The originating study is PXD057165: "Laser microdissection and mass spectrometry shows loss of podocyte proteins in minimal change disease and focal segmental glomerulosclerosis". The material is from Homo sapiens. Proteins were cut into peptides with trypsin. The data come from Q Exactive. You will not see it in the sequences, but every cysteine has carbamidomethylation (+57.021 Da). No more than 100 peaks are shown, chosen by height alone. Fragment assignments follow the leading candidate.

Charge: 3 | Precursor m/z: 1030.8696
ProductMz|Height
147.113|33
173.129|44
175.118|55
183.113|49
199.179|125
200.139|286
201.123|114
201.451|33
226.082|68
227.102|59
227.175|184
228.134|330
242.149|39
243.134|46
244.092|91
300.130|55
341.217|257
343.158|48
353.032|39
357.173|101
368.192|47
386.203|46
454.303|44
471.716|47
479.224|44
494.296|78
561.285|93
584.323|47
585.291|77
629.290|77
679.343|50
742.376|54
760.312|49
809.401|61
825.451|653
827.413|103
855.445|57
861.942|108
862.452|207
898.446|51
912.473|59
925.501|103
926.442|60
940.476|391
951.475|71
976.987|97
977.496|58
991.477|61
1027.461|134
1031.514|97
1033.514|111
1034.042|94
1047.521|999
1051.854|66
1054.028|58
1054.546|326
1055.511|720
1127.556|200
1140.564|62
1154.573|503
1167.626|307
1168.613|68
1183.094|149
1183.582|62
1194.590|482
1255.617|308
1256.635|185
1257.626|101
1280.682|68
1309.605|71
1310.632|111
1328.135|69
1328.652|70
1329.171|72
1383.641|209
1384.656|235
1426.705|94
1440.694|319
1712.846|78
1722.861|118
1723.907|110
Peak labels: 147.113 y1 +K, 494.296 y4 +TFV, 825.451 y7 +PYA, 940.476 y8 +D, 1055.511 y9 +D, 1154.573 y10 +V, 1255.617 y11 +T, 1440.694 y13 +GQ, 228.134 b2 +NI, 341.217 b3 +I, 454.303 b4 +L, 925.501 b8, 1054.546 b9 +E, 1167.626 b10 +I, 584.323 b10^2, 1310.632 y24-17^2, 200.139 a2, 173.129 int(TV-28), 183.113 int(TV-18), 199.179 int(II-28), 201.123 int(TV), 227.175 int(II), 243.134 int(LE), 386.203 int(VGQT), 679.343 int(PYATFV)
Likeliest peptide: NIILEEGK[+27.9949]EILVGDVGQTVDDPYATFVK [strong, 90%]
Formula: C139H220N32O47; Intensity explained: 47%; Backbone bonds with an ion: 14 of 27